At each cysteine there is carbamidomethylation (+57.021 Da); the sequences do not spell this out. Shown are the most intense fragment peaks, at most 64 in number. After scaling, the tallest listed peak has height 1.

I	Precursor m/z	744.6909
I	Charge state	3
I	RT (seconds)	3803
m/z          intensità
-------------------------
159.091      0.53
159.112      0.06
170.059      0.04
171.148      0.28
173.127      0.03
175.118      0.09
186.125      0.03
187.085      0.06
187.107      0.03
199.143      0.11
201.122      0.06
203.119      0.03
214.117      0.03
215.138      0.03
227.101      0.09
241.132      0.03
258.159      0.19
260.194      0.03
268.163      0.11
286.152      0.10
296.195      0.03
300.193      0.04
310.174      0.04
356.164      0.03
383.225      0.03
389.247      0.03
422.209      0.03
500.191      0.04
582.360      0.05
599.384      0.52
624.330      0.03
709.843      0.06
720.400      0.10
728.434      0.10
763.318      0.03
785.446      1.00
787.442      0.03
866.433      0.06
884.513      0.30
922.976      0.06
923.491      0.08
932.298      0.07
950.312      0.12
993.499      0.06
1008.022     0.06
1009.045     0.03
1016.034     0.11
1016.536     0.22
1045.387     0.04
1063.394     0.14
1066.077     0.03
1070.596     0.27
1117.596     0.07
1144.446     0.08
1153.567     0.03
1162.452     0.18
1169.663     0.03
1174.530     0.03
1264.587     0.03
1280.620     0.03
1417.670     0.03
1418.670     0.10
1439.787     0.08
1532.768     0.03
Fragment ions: imm(W) at 159.091; y1 at 175.118; y3-H2O++ at 186.125; int(LT) at 215.138; int(EP) at 227.101; int(VW-CO) at 258.159; int(VW) at 286.152; y5++ at 300.193; y3 at 389.247; y5-NH3 at 582.360; y5 at 599.384; y6 at 728.434; y7 at 785.446; y8 at 884.513; b10-H2O at 932.298; b10 at 950.312; b11-H2O at 1045.387; b11 at 1063.394; y9 at 1070.596; b12-H2O at 1144.446; b12 at 1162.452; y10 at 1169.663
Proposed peptide: SGEGDTGCGELVWVGEPLTLR
Match confidence: strong
Monoisotopic mass: 2231.0528 Da | Precursor mass error: -0.9 ppm | Bonds covered: 9 of 20 | From protein: Myocilin (MYOC, Q99972) | Protein positions: 238-258 | Precursor neutral mass: 2231.051 Da | Order not shown by the fragments: S1-E10, P17-L18, T19-L20

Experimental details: Source species: Homo sapiens. Sample conditions: material: urine; method: MStern blot, Q Exactive, 75 min gradient, DDA. Protein digestion was performed with trypsin. Ion dissociation was performed by HCD.